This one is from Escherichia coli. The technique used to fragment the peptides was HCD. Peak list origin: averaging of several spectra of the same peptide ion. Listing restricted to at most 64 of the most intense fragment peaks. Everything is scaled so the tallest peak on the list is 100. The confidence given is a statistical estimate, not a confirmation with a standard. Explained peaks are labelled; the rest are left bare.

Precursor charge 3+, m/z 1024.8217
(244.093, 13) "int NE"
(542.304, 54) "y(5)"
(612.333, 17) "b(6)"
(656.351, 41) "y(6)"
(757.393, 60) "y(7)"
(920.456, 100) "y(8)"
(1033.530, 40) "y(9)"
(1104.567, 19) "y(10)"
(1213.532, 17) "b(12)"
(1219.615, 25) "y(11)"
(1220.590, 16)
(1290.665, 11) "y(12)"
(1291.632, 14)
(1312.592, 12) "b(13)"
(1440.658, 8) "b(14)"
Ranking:
1) AELGQLGGQEDDVQVNEADALYTNPAQAR [0.90]
PTMs: none; Elemental formula: C128H202N38O50; Theoretical neutral mass: 3071.4432 Da; Explained intensity: 93%; Source protein: D-tagatose-1,6-bisphosphate aldolase subunit GatY (gatY, P0C8J6); Location: 133-161; Order not shown by the fragments: A1-L6, G7-D12, V15-E17, P25-R29